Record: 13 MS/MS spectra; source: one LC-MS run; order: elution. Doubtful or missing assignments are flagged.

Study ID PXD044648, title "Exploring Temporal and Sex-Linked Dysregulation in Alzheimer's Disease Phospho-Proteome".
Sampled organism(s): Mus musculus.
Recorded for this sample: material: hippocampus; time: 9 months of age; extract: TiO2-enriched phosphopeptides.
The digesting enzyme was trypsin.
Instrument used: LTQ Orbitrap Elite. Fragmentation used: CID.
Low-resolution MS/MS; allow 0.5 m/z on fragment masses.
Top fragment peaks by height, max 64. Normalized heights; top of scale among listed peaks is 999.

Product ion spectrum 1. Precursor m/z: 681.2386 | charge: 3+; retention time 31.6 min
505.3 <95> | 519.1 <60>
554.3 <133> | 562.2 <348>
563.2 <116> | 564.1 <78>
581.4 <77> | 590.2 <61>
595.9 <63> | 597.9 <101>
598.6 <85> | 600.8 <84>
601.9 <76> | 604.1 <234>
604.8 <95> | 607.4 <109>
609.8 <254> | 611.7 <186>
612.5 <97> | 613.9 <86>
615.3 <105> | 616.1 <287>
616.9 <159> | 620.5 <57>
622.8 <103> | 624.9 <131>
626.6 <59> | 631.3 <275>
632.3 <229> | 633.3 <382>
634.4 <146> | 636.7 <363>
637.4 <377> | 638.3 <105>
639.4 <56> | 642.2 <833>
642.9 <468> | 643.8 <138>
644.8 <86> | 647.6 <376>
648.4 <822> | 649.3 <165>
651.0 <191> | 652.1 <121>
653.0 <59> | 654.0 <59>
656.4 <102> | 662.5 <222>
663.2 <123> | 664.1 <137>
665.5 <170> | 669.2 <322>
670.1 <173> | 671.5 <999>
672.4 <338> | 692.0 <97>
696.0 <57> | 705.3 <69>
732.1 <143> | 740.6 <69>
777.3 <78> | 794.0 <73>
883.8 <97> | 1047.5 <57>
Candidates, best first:
1. EEENKSS(ph)S(ph)EGGDAGNDTR [40%]
2. EEENKS(ph)S(ph)SEGGDAGNDTR [30%]
3. EEENKS(ph)SS(ph)EGGDAGNDTR [20%]
Same sequence; the site is what is uncertain.
From protein: Hepatoma-derived growth factor-related protein 3 (Hdgfl3, Q9JMG7) | Position in protein: 172-189
Fragment matches under the best match:
* 505.3 = y4
* 562.2 = y5
* 633.3 = y6
* 663.2 = y12²⁺
* 647.6 = b11²⁺
* 705.3 = b12²⁺
* 615.3 = y6-H2O
* 656.4 = b12-H3PO4²⁺
* 692.0 = b13-H3PO4²⁺
* 777.3 = b15-H3PO4²⁺
* 563.2 = y5 13C
* 634.4 = y6 13C

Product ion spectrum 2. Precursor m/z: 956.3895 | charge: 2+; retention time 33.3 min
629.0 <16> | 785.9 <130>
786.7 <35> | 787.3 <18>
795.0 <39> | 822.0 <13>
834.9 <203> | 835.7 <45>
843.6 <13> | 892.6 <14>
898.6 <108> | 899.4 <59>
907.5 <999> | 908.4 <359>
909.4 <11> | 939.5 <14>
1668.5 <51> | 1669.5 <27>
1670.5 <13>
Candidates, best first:
1. GNS(ph)PSDESEERERDPK [55%]
2. none of these [45%]
Fragment matches:
* 1668.5 = b14
* 785.9 = b14-H3PO4²⁺
* 907.5 = precursor-H3PO4²⁺
* 1669.5 = b14 13C

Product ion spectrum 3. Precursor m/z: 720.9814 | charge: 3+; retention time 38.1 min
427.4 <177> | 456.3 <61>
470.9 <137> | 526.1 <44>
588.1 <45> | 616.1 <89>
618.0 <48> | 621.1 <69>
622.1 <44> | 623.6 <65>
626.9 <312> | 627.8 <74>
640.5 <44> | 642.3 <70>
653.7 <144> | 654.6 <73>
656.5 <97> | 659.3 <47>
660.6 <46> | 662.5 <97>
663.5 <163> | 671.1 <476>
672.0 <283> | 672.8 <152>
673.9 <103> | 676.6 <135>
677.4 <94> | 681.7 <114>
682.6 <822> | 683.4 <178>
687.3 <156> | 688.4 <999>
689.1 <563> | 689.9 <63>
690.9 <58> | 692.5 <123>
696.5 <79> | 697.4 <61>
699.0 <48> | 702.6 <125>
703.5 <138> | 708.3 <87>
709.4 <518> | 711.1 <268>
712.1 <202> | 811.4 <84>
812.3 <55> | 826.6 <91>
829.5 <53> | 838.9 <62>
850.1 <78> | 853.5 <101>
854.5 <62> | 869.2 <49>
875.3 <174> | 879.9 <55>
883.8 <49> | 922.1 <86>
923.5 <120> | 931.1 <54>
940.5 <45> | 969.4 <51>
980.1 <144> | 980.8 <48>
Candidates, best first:
1. DSLSTHTS(ph)PSQSPNSVHGSR [65%]
2. DSLSTHT(ph)SPSQSPNSVHGSR [15%]
3. DSLSTHTSPS(ph)QSPNSVHGSR [5%]
Same sequence; the site is what is uncertain.
From protein: Rabenosyn-5 (Rbsn, Q80Y56) | Position in protein: 207-226
Fragment matches under the best match:
* 456.3 = y4
* 642.3 = y6
* 427.4 = y8²⁺
* 940.5 = y9
* 470.9 = y9²⁺
* 626.9 = y12²⁺
* 829.5 = y15²⁺
* 879.9 = y16²⁺
* 616.1 = y17³⁺
* 980.1 = y18²⁺
* 682.6 = y19³⁺
* 703.5 = b13²⁺
* 922.1 = b17²⁺
* 931.1 = y18-H3PO4²⁺
* 811.4 = b8-H3PO4
* 853.5 = y8 or b16²⁺
* 923.5 = y17²⁺ or y9-NH3
* 688.4 = precursor-H3PO4³⁺
* 812.3 = b8-H3PO4 13C

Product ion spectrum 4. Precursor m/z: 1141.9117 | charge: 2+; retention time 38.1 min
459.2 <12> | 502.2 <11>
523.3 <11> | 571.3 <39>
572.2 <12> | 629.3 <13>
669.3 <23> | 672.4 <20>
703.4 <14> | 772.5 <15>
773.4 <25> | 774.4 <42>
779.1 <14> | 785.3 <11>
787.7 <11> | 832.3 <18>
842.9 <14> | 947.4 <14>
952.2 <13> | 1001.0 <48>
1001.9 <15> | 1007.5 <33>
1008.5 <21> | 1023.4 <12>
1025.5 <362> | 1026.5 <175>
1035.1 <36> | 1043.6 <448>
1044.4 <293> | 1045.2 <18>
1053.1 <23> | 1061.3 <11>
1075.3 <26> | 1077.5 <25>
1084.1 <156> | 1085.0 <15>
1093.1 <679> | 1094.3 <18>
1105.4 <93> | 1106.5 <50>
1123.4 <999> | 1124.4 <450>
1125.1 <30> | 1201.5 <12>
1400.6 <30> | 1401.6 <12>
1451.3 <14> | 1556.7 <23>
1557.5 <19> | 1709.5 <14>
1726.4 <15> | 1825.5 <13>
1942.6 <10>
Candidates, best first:
1. S(ph)DAEEDGVTGS(ph)QDEEDSKPK [60%]
2. S(ph)DAEEDGVT(ph)GSQDEEDSKPK [35%]
Same sequence; the site is what is uncertain.
From protein: Calnexin (Canx, P35564) | Position in protein: 553-572
Fragment matches under the best match:
* 703.4 = y6
* 947.4 = y8
* 1075.3 = y9
* 1400.6 = y12
* 1556.7 = y14
* 1001.0 = y18²⁺
* 1709.5 = b15
* 1201.5 = y11-H3PO4
* 1401.6 = y13-H3PO4
* 629.3 = b6-H3PO4
* 785.3 = b8-H3PO4
* 1726.4 = b16-H3PO4
* 1093.1 = precursor-H3PO4²⁺
* 1557.5 = y14 13C

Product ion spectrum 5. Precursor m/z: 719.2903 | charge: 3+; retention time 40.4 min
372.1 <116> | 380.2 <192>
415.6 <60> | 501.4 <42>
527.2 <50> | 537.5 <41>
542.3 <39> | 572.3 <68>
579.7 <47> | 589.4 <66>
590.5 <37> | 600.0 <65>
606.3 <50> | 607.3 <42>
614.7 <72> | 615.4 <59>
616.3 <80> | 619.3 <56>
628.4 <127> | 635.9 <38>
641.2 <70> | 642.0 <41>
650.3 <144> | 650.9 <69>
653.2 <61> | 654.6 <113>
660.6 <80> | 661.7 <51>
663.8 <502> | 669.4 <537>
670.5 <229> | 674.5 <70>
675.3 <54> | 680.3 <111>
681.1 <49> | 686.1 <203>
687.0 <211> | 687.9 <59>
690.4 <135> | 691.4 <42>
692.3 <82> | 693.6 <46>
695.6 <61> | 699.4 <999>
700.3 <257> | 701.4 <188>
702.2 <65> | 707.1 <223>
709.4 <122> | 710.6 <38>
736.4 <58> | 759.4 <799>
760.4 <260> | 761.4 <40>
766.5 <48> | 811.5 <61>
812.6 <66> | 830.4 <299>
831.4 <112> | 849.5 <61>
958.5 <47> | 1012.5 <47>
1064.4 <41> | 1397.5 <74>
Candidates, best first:
1. AGEASAES(ph)TGAADGAAPEEGEAK [55%]
2. AGEAS(ph)AESTGAADGAAPEEGEAK [25%]
3. AGEASAEST(ph)GAADGAAPEEGEAK [10%]
Same sequence; the site is what is uncertain.
From protein: Brain acid soluble protein 1 (Basp1, Q91XV3) | Position in protein: 124-146
Fragment matches under the best match:
* 759.4 = y7
* 380.2 = y7²⁺
* 830.4 = y8
* 958.5 = y10
* 537.5 = y11²⁺
* 616.3 = b7
* 1012.5 = b11
* 542.3 = b12²⁺
* 628.4 = b14²⁺
* 663.8 = b15²⁺
* 1397.5 = b16
* 699.4 = b16²⁺
* 654.6 = b15-H2O²⁺
* 650.3 = b16-H3PO4²⁺
* 690.4 = b16-H2O²⁺
* 687.0 = precursor-H3PO4³⁺
* 760.4 = y7 13C
* 831.4 = y8 13C

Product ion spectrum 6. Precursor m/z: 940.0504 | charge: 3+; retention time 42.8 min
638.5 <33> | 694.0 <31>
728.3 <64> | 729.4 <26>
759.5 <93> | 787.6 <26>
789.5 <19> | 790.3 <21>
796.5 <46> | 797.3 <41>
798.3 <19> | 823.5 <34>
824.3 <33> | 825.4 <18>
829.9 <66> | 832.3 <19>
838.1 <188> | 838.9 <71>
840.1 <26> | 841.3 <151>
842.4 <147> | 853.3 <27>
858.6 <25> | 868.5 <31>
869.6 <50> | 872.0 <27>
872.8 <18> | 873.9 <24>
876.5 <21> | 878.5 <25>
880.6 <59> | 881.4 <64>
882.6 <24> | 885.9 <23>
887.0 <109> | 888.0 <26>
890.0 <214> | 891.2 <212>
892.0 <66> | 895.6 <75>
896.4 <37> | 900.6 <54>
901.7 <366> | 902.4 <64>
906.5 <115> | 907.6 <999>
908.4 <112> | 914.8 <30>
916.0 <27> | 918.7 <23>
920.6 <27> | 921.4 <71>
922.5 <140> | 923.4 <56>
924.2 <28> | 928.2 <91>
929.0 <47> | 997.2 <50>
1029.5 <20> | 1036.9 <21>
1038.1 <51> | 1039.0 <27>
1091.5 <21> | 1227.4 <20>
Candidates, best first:
1. DTDSTGS(ph)PDRDGMQPSPHEPPYHSK [40%]
2. DTDS(ph)TGSPDRDGMQPSPHEPPYHSK [20%]
3. DT(ph)DSTGSPDRDGMQPSPHEPPYHSK [10%]
4. DTDSTGSPDRDGMQPS(ph)PHEPPYHSK [10%]
5. none of these [20%]
Same sequence; the site is what is uncertain.
Fragment matches under the best match:
* 728.3 = y6
* 1091.5 = y9
* 901.7 = y24³⁺
* 841.3 = b8
* 1227.4 = b11
* 907.6 = precursor-H3PO4³⁺
* 729.4 = y6 13C

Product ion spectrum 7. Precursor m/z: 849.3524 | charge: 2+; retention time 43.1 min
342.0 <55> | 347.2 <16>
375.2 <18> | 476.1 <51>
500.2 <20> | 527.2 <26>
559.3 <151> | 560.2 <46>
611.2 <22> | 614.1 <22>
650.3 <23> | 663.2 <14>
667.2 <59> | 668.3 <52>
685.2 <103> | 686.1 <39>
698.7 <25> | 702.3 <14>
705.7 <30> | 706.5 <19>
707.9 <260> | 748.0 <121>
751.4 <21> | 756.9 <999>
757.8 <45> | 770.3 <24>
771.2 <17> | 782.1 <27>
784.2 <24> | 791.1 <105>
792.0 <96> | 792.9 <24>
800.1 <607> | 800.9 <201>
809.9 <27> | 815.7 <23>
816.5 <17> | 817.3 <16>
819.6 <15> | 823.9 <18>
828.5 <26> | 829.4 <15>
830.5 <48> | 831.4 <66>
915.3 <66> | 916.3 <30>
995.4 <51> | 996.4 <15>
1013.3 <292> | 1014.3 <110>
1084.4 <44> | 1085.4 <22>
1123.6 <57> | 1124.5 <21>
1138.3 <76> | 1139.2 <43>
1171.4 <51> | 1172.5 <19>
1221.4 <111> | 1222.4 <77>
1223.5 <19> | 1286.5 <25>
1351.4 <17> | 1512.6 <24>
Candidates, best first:
1. NAPEDSAPSGS(ph)EESLK [60%]
2. NAPEDSAPS(ph)GSEESLK [30%]
Same sequence; the site is what is uncertain.
From protein: Receptor-type tyrosine-protein phosphatase zeta (Ptprz1, B9EKR1) | Position in protein: 637-652
Fragment matches under the best match:
* 347.2 = y3
* 476.1 = y4
* 1013.3 = y9
* 1084.4 = y10
* 1171.4 = y11
* 1286.5 = y12
* 1512.6 = y14
* 756.9 = y14²⁺
* 527.2 = b5
* 614.1 = b6
* 685.2 = b7
* 782.1 = b8
* 1351.4 = b13
* 915.3 = y9-H3PO4
* 707.9 = y14-H3PO4²⁺
* 748.0 = y14-H2O²⁺
* 667.2 = b7-H2O
* 800.1 = precursor-H3PO4²⁺
* 686.1 = b7 13C
* 1014.3 = y9 13C
* 1085.4 = y10 13C
* 1172.5 = y11 13C

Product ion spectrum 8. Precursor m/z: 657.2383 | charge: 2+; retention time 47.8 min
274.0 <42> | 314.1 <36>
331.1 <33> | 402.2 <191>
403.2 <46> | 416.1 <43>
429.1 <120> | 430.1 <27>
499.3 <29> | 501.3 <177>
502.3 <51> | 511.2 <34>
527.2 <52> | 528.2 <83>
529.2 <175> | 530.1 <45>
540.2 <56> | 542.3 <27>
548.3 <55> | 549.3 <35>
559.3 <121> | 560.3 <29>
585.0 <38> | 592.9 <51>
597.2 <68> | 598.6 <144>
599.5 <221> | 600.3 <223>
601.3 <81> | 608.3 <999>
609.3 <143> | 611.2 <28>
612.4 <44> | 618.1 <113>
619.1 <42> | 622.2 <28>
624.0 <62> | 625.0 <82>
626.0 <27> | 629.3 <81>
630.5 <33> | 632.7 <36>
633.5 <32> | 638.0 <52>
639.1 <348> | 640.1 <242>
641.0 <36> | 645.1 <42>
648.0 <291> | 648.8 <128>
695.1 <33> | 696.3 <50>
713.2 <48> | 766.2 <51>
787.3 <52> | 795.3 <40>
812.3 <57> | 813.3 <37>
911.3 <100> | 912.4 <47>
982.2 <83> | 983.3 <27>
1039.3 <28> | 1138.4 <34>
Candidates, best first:
1. MSIS(ph)EGTVS(ph)DK [75%]
2. MSISEGT(ph)VS(ph)DK [20%]
Same sequence; the site is what is uncertain.
From protein: Microtubule-associated protein 1B (Map1b, P14873) | Position in protein: 1515-1525
Fragment matches under the best match:
* 429.1 = y3
* 528.2 = y4
* 629.3 = y5
* 982.2 = y8
* 331.1 = y3-H3PO4
* 511.2 = y4-NH3
* 314.1 = b3-H2O
* 787.3 = b8-H3PO4
* 608.3 = precursor-H3PO4²⁺
* 648.0 = precursor-H2O²⁺
* 630.5 = y5 13C
* 983.3 = y8 13C

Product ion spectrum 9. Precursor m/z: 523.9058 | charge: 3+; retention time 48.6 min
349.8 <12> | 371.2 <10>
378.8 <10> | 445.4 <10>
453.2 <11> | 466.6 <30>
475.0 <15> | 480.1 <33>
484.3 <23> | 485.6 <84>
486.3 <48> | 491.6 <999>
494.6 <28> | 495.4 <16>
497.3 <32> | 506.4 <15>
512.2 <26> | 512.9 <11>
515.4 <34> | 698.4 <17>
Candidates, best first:
1. RQGSFS(ph)EDVISHK [50%]
2. RQGS(ph)FSEDVISHK [40%]
Same sequence; the site is what is uncertain.
From protein: Microtubule-actin cross-linking factor 1, isoforms 1/2/3/4 (Macf1, Q9QXZ0) | Position in protein: 3886-3898
Fragment matches under the best match:
* 484.3 = y4
* 485.6 = b8-H2O²⁺ or b8-NH3²⁺
* 491.6 = precursor-H3PO4³⁺

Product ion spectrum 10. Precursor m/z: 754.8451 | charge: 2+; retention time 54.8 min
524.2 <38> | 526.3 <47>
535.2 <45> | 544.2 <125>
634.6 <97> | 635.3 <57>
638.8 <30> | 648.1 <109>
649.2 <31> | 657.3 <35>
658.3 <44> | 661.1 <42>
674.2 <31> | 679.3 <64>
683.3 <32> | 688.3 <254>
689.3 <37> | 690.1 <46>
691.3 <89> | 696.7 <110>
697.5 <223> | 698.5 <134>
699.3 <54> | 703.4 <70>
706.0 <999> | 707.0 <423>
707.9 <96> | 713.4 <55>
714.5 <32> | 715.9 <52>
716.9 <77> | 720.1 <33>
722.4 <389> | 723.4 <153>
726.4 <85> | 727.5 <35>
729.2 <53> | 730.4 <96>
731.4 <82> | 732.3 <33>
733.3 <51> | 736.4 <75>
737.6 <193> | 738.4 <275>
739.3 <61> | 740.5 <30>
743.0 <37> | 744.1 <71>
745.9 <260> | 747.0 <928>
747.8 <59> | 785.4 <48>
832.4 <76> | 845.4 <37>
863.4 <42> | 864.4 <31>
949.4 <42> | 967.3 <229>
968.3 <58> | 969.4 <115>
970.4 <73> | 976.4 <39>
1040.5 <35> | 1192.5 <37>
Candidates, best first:
1. AGGGAGGSGGSGPS(ph)AILR [45%]
2. AGGGAGGSGGS(ph)GPSAILR [10%]
3. AGGGAGGS(ph)GGSGPSAILR [5%]
4. none of these [40%]
Same sequence; the site is what is uncertain.
Fragment matches under the best match:
* 736.4 = y6
* 863.4 = y8-NH3
* 976.4 = y10-H2O
* 1040.5 = y12-H3PO4
* 688.3 = a11
* 706.0 = precursor-H3PO4²⁺
* 745.9 = precursor-H2O²⁺

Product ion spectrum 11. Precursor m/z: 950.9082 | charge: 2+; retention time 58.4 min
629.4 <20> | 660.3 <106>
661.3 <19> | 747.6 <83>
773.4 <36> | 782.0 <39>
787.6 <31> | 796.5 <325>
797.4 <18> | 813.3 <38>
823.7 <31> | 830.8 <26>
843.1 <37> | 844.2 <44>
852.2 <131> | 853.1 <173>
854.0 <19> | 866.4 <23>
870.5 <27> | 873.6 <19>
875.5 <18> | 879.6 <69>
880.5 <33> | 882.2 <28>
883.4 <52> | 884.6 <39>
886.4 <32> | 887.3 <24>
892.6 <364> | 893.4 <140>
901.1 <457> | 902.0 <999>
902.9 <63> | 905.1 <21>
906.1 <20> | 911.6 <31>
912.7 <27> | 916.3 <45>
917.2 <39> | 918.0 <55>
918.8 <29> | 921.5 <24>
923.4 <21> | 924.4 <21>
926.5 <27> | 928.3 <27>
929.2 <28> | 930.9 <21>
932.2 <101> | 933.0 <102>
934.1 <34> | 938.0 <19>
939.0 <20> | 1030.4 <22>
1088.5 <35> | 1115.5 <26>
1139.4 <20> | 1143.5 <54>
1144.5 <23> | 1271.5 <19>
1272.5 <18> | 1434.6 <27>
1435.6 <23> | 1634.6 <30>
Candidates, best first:
1. AAS(ph)PPAS(ph)ASDLIEQQQK [95%]
2. AAS(ph)PPASAS(ph)DLIEQQQK [5%]
Same sequence; the site is what is uncertain.
Formula: C73H123N21O34P2 | Cleavages seen: 5 of 16 | From protein: Striatin-interacting protein 1 (Strip1, Q8C079) | Position in protein: 333-349 | Order taken from the database: A1-S3, P4-A8, S9-D10, E13-K17
Fragment matches under the best match:
* 660.3 = y5
* 773.4 = y6
* 886.4 = y7
* 1088.5 = y9
* 796.5 = y14²⁺
* 813.3 = b8
* 866.4 = y16-H3PO4²⁺
* 882.2 = b9-H2O
* 1030.4 = b11-H3PO4
* 1143.5 = b12-H3PO4
* 1272.5 = b13-H3PO4
* 747.6 = y14-H3PO4²⁺ or y13²⁺
* 902.0 = precursor-H3PO4²⁺
* 661.3 = y5 13C
* 1144.5 = b12-H3PO4 13C

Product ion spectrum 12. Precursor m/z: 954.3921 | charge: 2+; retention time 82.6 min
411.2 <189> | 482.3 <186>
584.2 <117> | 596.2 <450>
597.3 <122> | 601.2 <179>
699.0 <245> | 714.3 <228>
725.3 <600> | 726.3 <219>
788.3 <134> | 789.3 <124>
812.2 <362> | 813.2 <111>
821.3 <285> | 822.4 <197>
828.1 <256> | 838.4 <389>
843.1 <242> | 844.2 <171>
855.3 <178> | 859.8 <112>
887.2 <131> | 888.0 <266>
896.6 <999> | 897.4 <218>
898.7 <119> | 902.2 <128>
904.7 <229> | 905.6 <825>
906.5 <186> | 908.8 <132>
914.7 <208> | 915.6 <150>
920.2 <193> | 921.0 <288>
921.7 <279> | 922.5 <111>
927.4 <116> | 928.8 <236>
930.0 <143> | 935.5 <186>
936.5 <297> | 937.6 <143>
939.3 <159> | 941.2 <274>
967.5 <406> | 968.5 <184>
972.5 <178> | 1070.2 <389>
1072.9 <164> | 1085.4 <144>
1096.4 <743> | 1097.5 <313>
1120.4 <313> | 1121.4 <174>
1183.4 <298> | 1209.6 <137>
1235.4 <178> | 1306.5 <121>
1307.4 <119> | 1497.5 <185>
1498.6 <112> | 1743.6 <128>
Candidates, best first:
1. (ac)-GS(ph)TDTDIEELENATYK [75%]
2. (ac)-GST(ph)DTDIEELENATYK [15%]
3. (ac)-GSTDT(ph)DIEELENATYK [5%]
Same sequence; the site is what is uncertain.
From protein: Dual specificity calcium/calmodulin-dependent 3',5'-cyclic nucleotide phosphodiesterase 1A (Pde1a, Q61481) | Position in protein: 2-17
Fragment matches under the best match:
* 411.2 = y3
* 482.3 = y4
* 596.2 = y5
* 725.3 = y6
* 838.4 = y7
* 967.5 = y8
* 1096.4 = y9
* 1209.6 = y10
* 584.2 = b5
* 699.0 = b6
* 812.2 = b7
* 941.2 = b8
* 1070.2 = b9
* 1183.4 = b10
* 1497.5 = b13
* 1306.5 = y11-H2O
* 601.2 = b6-H3PO4
* 714.3 = b7-H3PO4
* 843.1 = b8-H3PO4
* 972.5 = b9-H3PO4
* 1085.4 = b10-H3PO4
* 1743.6 = b15-H2O
* 821.3 = y7-NH3 or y14²⁺
* 905.6 = precursor-H3PO4²⁺
* 597.3 = y5 13C
* 726.3 = y6 13C
* 813.2 = b7 13C
* 968.5 = y8 13C
* 1097.5 = y9 13C
* 1307.4 = y11-H2O 13C
* 1498.6 = b13 13C

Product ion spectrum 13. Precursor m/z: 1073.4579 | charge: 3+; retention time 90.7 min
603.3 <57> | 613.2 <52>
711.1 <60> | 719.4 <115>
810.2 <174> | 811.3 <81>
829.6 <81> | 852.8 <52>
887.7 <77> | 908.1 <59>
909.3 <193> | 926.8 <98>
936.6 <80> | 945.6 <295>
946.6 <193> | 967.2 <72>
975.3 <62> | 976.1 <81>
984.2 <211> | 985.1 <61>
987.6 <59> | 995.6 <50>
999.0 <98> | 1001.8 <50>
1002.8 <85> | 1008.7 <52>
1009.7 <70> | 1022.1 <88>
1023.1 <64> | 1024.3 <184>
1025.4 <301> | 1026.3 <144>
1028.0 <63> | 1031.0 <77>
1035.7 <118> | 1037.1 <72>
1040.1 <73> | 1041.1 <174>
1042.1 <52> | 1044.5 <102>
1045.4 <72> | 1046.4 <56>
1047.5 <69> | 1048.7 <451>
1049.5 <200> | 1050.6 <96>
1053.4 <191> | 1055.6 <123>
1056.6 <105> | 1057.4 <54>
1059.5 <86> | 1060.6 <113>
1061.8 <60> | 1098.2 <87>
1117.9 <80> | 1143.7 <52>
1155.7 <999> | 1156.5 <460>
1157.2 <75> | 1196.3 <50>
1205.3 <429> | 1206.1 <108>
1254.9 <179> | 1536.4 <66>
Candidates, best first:
1. (pyro)-QDS(ph)DSDVVDVEDTEQDFIGEDHPVVIPR [50%]
2. (pyro)-QDSDS(ph)DVVDVEDTEQDFIGEDHPVVIPR [35%]
Same sequence; the site is what is uncertain.
From protein: Calmodulin-regulated spectrin-associated protein 1 (Camsap1, A2AHC3) | Position in protein: 732-759
Fragment matches under the best match:
* 926.8 = y16²⁺
* 984.2 = y17²⁺
* 1048.7 = y18²⁺
* 1098.2 = y19²⁺
* 1155.7 = y20²⁺
* 1205.3 = y21²⁺
* 1254.9 = y22²⁺
* 711.1 = b6
* 810.2 = b7
* 909.3 = b8
* 1024.3 = b9
* 1044.5 = y9-NH3
* 613.2 = b6-H3PO4
* 1025.4 = b10-H3PO4
* 945.6 = b17-H3PO4²⁺
* 1001.8 = b18-H3PO4²⁺
* 1041.1 = precursor-H3PO4³⁺
* 1026.3 = b10-H3PO4 13C
* 1045.4 = y9-NH3 13C